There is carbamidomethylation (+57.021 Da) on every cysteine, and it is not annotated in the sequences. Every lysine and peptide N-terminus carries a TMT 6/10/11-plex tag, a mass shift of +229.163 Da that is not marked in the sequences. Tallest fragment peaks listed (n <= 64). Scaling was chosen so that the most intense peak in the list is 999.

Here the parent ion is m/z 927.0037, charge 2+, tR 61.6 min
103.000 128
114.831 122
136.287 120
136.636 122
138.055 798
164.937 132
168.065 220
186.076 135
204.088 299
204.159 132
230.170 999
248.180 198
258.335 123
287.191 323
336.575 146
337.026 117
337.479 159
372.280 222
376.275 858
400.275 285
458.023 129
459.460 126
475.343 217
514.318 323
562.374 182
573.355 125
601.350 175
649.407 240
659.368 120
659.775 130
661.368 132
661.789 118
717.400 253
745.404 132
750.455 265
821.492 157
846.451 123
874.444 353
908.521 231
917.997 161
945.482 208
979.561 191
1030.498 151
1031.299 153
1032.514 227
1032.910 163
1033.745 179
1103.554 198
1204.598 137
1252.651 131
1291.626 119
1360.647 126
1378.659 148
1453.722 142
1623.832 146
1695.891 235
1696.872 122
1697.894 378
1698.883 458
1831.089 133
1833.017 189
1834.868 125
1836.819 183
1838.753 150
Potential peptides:
1) GLNSGSEASATSSVK [confident]
Modified residues: only the fixed ones
Formula: C71[13C]8H135N19[15N]2O29
Theoretical neutral mass: 1851.9944 Da
Error: -0.8 ppm
Intensity explained: 51%
Measured neutral mass: 1851.993 Da
Residues the ladder does not order: G5-S6
What each peak is: 230.170 -> intact tag | 287.191 -> b1 | 372.280 -> a2 | 376.275 -> y1 | 400.275 -> b2 | 475.343 -> y2 | 514.318 -> b3 | 562.374 -> y3 | 573.355 -> a4 | 601.350 -> b4 | 649.407 -> y4 | 745.404 -> b6 | 750.455 -> y5 | 821.492 -> y6 | 846.451 -> a7 | 874.444 -> b7 | 908.521 -> y7 | 917.997 -> precursor-H2O++ | 945.482 -> b8 | 979.561 -> y8 | 1032.514 -> b9 | 1103.554 -> b10 | 1204.598 -> b11 | 1252.651 -> y11 | 1291.626 -> b12 | 1360.647 -> b13-H2O | 1378.659 -> b13 | 1453.722 -> y13

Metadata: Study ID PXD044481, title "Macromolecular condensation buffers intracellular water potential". Derived from Mus musculus. Recorded for this sample: material: primary lung fibroblasts; tmt channels: control, hypoosmotic, hyperosmotic, low temperature, high temperature (duplicates) mixed in one run. The sample was digested using trypsin. MS instrument: Q Exactive | fragmentation: HCD.